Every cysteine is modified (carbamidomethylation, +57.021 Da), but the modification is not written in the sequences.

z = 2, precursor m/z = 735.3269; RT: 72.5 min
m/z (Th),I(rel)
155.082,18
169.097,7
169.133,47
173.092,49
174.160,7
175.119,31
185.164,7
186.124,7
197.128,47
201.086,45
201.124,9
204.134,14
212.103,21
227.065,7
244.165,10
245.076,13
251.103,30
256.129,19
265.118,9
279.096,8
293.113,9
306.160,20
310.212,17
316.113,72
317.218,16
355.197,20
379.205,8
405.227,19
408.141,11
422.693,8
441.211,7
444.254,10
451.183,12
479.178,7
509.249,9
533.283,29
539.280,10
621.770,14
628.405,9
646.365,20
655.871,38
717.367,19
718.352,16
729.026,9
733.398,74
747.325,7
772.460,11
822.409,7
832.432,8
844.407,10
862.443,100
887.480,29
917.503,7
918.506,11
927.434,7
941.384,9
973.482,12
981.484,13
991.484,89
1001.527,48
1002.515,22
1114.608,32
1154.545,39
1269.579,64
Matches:
1. AEDYEESLQVMR (near certain, 99%)
Formula: C61H96N16O24S
Calculated monoisotopic mass: 1468.6504 Da
Error: -7.6 ppm
Protein match: Kinesin-like protein (Kif23, G3H3R6)
Protein positions: 431-442
Protein's organism: Cricetulus griseus
Measured neutral mass: 1468.639 Da
Peak identities:
a2 173.092
y1 175.119
b2 201.086
SL internal 201.124
ED-H2O internal 227.065
ED internal 245.076
DY-CO internal 251.103
YE-CO internal 265.118
DY internal 279.096
YE internal 293.113
y2 306.160
b3 316.113
y3 405.227
EDY internal 408.141
a4 451.183
b4 479.178
y4 533.283
y5 646.365
y6 733.398
y7 862.443
y8-H2O 973.482
y8 991.484
y9 1154.545
y10 1269.579

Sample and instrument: The specimen is from Cricetulus griseus. Sample conditions: strain: CHO-K1 (monoclonal antibody producing); material: cells; medium: SFM-II; treatment: 37 °C (no shift). Proteolysis: trypsin. Peptides were fragmented with HCD and the spectra were recorded on Orbitrap Eclipse.